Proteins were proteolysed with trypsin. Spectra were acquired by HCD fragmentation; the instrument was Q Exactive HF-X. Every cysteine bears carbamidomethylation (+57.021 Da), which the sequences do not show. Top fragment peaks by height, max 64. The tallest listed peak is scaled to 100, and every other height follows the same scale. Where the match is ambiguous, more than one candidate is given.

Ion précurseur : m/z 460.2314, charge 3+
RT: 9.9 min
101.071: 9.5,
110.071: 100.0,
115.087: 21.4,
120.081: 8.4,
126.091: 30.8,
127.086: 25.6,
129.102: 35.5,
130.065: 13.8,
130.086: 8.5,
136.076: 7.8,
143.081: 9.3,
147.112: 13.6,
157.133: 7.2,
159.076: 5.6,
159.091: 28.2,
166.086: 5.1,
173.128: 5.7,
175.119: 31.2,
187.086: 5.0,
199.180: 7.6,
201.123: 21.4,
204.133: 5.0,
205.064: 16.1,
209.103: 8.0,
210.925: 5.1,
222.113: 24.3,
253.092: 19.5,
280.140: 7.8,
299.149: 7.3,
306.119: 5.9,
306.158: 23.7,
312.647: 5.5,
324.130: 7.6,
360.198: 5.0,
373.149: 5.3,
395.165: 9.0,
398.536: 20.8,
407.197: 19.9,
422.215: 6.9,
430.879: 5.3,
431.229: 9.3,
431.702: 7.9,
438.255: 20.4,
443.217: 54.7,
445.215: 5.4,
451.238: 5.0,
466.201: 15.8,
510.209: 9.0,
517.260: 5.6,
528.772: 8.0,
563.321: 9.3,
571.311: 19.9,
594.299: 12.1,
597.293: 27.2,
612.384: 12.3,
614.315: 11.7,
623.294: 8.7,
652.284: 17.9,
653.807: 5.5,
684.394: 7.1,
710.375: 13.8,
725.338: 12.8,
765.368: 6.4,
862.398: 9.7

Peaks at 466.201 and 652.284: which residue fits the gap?
Peak-to-peak difference 186.083; matches tryptophan (W), residue mass 186.079.

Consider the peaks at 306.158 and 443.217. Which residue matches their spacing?
The interval measures 137.059 and matches histidine (H), residue mass 137.059.

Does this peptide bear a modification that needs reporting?
Yes, the peptide is modified: carbamylation on K8.

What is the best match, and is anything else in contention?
{"AAHDAWLK(+43.01)HMR": 0.90}

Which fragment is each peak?
110.071 (imm H), 443.217 (y3), 175.119 (y1), 159.091 (imm W), 597.293 (y4-NH3), 222.113 (y3 2+), 306.158 (y2), 115.087 (a2), 253.092 (internal HD), 652.284 (b6), 466.201 (b5), 710.375 (y5-NH3), 614.315 (y4), 143.081 (b2), 395.165 (b4), 510.209 (internal HDAW), 209.103 (internal AH), 280.140 (b3), 324.130 (internal AHD), 299.149 (y4-NH3 2+), 765.368 (b7), 373.149 (internal DAW)

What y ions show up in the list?
y1, y2, y3 and y4.

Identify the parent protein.
Globin (SCO2671, Q9L250), residues 95 to 105.